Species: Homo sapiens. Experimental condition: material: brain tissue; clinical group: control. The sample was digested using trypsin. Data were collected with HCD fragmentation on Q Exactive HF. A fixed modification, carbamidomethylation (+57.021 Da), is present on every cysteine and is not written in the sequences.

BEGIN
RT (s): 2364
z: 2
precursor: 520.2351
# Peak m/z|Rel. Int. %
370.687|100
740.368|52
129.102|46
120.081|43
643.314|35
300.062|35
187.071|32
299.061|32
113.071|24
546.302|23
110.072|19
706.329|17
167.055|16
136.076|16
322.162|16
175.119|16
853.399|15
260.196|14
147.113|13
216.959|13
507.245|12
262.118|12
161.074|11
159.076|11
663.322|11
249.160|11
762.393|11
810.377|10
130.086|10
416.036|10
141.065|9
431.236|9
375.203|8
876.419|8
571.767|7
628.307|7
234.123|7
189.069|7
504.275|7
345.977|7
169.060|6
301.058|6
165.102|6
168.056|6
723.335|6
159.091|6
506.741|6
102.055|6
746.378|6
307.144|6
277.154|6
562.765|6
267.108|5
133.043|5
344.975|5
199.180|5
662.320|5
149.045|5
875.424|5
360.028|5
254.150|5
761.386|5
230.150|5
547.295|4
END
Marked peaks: 102.055 immonium E; 120.081 immonium F; 133.043 immonium C(cam); 159.076 a2; 169.060 b2-H2O; 175.119 y1; 187.071 b2; 546.302 y5; 706.329 y6; 853.399 y7
Proposed peptide: GEFCSQGVR
P(correct): 0.99
Alternatives: n/a
Modifications: only the fixed ones
Theoretical neutral mass: 1038.4553 Da
Share of listed intensity explained: 19%
Cleavages seen: 4 of 8
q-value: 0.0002
Protein's organism: Homo sapiens
Order not fixed by the main ion series: G1-E2, S5-V8